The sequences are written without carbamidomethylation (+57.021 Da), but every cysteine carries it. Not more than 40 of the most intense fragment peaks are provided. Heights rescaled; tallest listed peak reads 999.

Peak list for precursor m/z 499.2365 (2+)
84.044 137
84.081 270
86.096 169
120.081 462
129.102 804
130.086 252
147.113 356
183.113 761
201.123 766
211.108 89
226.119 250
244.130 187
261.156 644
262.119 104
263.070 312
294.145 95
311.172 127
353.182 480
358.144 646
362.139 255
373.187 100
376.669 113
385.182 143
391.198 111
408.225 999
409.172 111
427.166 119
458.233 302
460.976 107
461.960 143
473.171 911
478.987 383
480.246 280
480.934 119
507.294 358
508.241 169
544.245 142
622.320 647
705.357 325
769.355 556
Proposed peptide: EVM(ox)DVFNK - 0.99
Molecular formula: C43H68N10O15S; Explained intensity: 75%; Backbone bonds with an ion: 6 of 7; Neutral mass: 996.458 Da; Order taken from the database: E1-V2
Annotated peaks: 147.11 y1+; 261.16 y2+; 408.23 y3+; 507.29 y4+; 622.32 y5+; 769.36 y6+; 385.18 y6++; 129.10 y1-H2O+; 130.09 y1-NH3+; 244.13 y2-NH3+; 391.20 y3-NH3+; 705.36 y6-CH4SO+; 353.18 y6-CH4SO++; 376.67 y6-NH3++; 211.11 b2-H2O+; 358.14 b3-H2O+; 473.17 b4-H2O+; 201.12 a2+; 262.12 internal-FN; 263.07 internal-M(ox)D; 362.14 internal-VM(ox)D; 84.04 E-H2O immonium; 84.08 K-NH3 immonium; 120.08 F immonium

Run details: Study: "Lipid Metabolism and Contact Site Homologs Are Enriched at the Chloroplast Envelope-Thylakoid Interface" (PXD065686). The sample comes from Lathyrus oleraceus. Recorded for this sample: material: chloroplast membrane fraction; extract: sucrose gradient membrane fraction, in-gel tryptic digest. Enzyme used for proteolysis: trypsin. Acquisition instrument: Orbitrap Eclipse.